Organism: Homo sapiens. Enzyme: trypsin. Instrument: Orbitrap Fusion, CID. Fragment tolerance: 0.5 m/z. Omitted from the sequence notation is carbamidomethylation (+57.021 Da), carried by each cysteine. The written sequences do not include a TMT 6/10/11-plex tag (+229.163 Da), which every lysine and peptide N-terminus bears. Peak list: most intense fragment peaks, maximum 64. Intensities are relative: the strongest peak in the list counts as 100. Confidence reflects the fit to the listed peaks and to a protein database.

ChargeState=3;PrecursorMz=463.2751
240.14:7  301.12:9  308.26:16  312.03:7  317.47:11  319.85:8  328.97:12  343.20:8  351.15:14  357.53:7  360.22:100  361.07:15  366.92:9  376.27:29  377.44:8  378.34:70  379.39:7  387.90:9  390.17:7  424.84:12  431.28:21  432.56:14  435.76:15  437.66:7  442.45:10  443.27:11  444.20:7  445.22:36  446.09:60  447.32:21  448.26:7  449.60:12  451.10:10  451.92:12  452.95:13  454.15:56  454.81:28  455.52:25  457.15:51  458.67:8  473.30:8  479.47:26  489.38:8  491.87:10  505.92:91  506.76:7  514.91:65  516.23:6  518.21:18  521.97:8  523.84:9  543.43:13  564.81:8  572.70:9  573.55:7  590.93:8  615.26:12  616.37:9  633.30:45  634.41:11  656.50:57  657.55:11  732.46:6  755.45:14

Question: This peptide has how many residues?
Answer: It contains 11 residues.

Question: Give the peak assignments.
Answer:
y3 +GQR: 360.22
y4 +A: 431.28
y5 +S: 518.21
y6 +D: 633.30
y7 +V: 732.46
y7++: 366.92
b3 +LLS: 543.43
b4 +L: 656.50
b5 +V: 755.45
b5++: 378.34
b6++ +D: 435.76
b7++ +S: 479.47
b8++ +A: 514.91
b8-H2O++: 505.92
b1 or y3-NH3: 343.20
y3 13C: 361.07
y6 13C: 634.41
b4 13C: 657.55

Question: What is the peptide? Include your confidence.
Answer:
1. LLSLVDSAGQR, firm